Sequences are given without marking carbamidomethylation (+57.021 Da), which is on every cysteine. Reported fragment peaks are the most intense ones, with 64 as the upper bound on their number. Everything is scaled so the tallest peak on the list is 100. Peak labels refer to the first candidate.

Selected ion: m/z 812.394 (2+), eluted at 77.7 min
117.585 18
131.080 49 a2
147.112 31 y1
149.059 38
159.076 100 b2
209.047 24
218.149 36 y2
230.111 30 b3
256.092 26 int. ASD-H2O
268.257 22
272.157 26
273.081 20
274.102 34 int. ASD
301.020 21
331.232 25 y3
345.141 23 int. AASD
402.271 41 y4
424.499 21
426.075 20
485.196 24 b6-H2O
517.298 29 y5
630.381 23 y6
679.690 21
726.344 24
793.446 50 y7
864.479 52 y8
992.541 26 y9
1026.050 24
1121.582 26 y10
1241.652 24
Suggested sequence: SAASDAEQAYIDALAK, probability 99%
Modified residues: none | Explained intensity: 67% | Cleavages seen: 12 of 15 | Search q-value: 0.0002 | Species: Nitrospira moscoviensis | Precursor neutral mass: 1622.773 Da | Stretches of unproven order: S1-A2, S4-A6

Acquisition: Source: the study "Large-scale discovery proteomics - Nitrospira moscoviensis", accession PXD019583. The specimen is from Nitrospira moscoviensis. Recorded for this sample: run type: fraction series; strain: M-1; genome: NZ_CP011801.1; material: cells; medium: NOB mineral salts medium with nitrite; setting: membrane bioreactor, steady state; extract: soluble protein fraction, high pH reversed-phase fractionated; fraction: high pH fraction 3. The enzyme used for digestion was trypsin. Measured on Q Exactive.